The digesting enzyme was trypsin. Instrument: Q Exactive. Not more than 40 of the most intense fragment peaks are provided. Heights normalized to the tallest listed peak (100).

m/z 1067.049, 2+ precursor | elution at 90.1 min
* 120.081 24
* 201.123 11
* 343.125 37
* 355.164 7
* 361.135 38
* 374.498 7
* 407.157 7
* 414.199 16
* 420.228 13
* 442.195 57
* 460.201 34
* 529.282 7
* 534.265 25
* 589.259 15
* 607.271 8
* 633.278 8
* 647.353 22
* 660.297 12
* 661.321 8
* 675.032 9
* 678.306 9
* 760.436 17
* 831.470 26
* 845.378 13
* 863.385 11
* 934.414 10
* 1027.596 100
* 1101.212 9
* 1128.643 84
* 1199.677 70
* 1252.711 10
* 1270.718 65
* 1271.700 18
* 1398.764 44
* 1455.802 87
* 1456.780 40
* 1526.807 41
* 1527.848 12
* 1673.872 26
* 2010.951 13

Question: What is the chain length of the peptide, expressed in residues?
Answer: It contains 23 residues.

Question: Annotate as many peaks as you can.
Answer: 420.228 y4+, 534.265 y5+, 647.353 y6+, 760.436 y7+, 831.470 y8+, 1027.596 y10+, 1128.643 y11+, 1199.677 y12+, 1270.718 y13+, 1398.764 y15+, 1455.802 y16+, 1526.807 y17+, 1673.872 y18+, 361.135 b4+, 460.201 b5+, 607.271 b6+, 678.306 b7+, 863.385 b10+, 934.414 b11+, 201.123 y2-NH3+, 1252.711 y13-H2O+, 343.125 b4-H2O+, 442.195 b5-H2O+, 589.259 b6-H2O+, 660.297 b7-H2O+, 845.378 b10-H2O+, 120.081 imm. F

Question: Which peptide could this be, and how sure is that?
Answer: SGDTVFAGGAAATPVALLNAMAK
Posterior probability: 99%

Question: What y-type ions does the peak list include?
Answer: y4, y5, y6, y7, y8, y10, y11, y12, y13, y15, y16, y17 and y18.

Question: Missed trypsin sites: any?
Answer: Count: 0.

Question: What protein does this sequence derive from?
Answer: GM14349p (anon-WO0153538.36, Q9VAC1), residues 60 to 82.

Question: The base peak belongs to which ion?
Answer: You are looking at y10+ at m/z 1027.596, which corresponds to the last 10 residues (PVALLNAMAK), charge 1+.